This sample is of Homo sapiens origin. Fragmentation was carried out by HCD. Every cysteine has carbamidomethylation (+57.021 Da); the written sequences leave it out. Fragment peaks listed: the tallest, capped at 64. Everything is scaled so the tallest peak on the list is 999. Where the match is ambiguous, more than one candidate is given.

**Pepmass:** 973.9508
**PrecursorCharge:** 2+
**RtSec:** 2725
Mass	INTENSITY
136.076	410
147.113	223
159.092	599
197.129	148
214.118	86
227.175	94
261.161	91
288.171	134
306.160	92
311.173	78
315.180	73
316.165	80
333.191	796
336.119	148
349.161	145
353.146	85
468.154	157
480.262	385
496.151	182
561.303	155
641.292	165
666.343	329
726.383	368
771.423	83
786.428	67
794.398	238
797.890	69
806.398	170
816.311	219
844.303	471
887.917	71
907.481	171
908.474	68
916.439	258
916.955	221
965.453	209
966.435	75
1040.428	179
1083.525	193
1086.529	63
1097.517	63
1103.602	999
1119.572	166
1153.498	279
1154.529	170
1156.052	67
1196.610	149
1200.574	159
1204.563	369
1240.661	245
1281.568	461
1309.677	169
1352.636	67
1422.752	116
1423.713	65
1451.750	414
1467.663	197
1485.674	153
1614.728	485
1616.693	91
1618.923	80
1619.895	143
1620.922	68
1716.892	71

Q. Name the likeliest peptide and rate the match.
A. N(+0.98)GYCPNHPVIQWFWK (0.99)

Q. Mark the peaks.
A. 1103.602: y8; 333.191: y2; 159.092: Imm-W; 1614.728: b13; 844.303: b7; 1281.568: b11; 1451.750: y11; 136.076: Imm-Y; 480.262: y3; 726.383: y11++; 666.343: y4; 1153.498: b10; 916.439: y14++; 1240.661: y9; 794.398: y5; 147.113: y1; 816.311: a7; 965.453: precursor-NH3++; 1467.663: b12; 496.151: b4; 1040.428: b9; 907.481: y6; 806.398: y12++; 641.292: b11++; 468.154: a4; 197.129: internal PV; 336.119: b3; 349.161: internal PNH; 771.423: internal PVIQWF; 316.165: y2-NH3; 315.180: y2-H2O; 797.890: y12-NH3++